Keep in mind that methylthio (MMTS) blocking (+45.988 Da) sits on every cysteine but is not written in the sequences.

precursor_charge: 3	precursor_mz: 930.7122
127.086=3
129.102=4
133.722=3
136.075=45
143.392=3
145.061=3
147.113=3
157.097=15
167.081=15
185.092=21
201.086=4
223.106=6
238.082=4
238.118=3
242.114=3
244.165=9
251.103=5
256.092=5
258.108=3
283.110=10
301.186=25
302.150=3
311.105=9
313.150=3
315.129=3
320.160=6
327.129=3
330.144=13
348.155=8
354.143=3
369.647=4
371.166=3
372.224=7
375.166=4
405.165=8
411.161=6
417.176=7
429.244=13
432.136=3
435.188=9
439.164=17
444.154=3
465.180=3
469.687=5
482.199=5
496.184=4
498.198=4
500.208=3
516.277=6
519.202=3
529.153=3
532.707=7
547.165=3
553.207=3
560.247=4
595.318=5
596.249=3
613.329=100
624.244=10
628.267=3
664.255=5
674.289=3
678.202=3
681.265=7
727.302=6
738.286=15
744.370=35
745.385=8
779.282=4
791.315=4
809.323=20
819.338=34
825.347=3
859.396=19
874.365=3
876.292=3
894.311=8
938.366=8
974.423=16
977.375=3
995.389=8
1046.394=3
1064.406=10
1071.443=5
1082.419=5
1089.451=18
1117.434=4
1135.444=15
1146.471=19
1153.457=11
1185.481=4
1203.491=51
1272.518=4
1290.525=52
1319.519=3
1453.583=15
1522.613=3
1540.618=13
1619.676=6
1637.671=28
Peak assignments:
147.113,y1 +K
244.165,y2 +P
301.186,y3 +G
372.224,y4 +A
429.244,y5 +G
516.277,y6 +S
613.329,y7 +P
744.370,y8 +M
859.396,y9 +D
974.423,y10 +D
1089.451,y11 +D
1146.471,y12 +G
1203.491,y13 +G
1290.525,y14 +S
1453.583,y15 +Y
727.302,y15++
1540.618,y16 +S
1637.671,y17 +P
819.338,y17++
311.105,b2 +M[Oxidation]Y
439.164,b3 +Q
496.184,b4 +G
553.207,b5 +G
624.244,b6 +A
681.265,b7 +G
738.286,b8 +G
809.323,b9 +A
938.366,b10 +E
995.389,b11 +G
1082.419,b12 +S
1153.457,b13 +A
129.102,y1-H2O
595.318,y7-H2O
1071.443,y11-H2O
1185.481,y13-H2O
1272.518,y14-H2O
1522.613,y16-H2O
375.166,b3-CH4SO
560.247,b6-CH4SO
674.289,b8-CH4SO
791.315,b9-H2O
874.365,b10-CH4SO
977.375,b11-H2O
1064.406,b12-H2O
1135.444,b13-H2O
1319.519,b15-H2O
283.110,a2
596.249,a6
145.061,internal GS
157.097,internal PS-CO
167.081,internal PS-H2O
185.092,internal PS
201.086,internal AE
223.106,internal SY-CO
242.114,internal PSG
251.103,internal SY
258.108,internal GAE
313.150,internal GSAP
315.129,internal GGAE
330.144,internal PSY-H2O
348.155,internal PSY
435.188,internal PSYS
136.075,imm. Y
Suggested sequence: M[Oxidation]YQGGAGGAEGSAPSYSGGDDDMPSGAGPK
Estimated probability: 0.99
Mods: oxidation on M1 | Calculated monoisotopic mass: 2789.1181 Da | Precursor error: -1.2 ppm | Explained intensity: 84% | Bond coverage: 28 of 29 | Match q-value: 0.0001 | Protein match: Uncharacterized protein (AXG93_3506s1130, A0A176VKF2) | Location: 616-645 | Observed mass: 2789.115 Da | Order not shown by the fragments: M1-Y2

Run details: The material is from Marchantia polymorpha. Digest: trypsin. The fragmentation method was HCD, and the measurements were made on Orbitrap Exploris 480.